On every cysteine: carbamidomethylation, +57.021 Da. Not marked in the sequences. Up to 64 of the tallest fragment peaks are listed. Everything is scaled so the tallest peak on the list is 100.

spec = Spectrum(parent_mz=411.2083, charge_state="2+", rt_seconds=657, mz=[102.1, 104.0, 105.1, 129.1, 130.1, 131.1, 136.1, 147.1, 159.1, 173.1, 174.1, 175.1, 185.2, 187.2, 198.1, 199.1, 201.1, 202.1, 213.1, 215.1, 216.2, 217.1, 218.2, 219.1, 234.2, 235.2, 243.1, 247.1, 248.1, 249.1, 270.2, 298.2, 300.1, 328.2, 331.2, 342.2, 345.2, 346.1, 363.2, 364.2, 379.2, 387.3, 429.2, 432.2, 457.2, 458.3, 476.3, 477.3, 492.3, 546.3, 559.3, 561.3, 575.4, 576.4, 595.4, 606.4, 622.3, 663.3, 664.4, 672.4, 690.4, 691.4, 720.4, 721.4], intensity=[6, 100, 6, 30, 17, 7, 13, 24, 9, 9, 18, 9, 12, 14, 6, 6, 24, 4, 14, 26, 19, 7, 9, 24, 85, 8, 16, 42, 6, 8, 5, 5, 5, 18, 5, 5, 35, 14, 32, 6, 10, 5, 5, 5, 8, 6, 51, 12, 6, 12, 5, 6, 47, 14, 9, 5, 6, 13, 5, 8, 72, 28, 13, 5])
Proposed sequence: MDVLESK
Probability: 0.99
Modifications: none
Precursor mass error: +2.4 ppm
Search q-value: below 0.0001
Protein match: Fructose-1,6-bisphosphate aldolase/phosphatase (fbp, A9A3J9)
Protein's organism: Nitrosopumilus maritimus
Measured neutral mass: 820.402 Da
Order taken from the database: none
Fragment matches: 129.1 y1-H2O+, 147.1 y1+, 219.1 a2+, 234.2 y2+, 247.1 b2+, 328.2 b3-H2O+, 363.2 y3+, 364.2 y3+ 13C, 476.3 y4+, 477.3 y4+ 13C, 575.4 y5+, 576.4 y5+ 13C, 672.4 y6-H2O+, 690.4 y6+, 691.4 y6+ 13C

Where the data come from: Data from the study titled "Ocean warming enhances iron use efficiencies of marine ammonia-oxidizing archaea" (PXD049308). The sample originates from Nitrosopumilus maritimus SCM1. Conditions of this sample: strain: SCM1; material: whole cells; medium: trace metal clean medium with 1 mM ammonia. Proteins were proteolysed with trypsin. Recorded on Orbitrap Fusion. Low-resolution MS/MS; allow 0.5 m/z on fragment masses.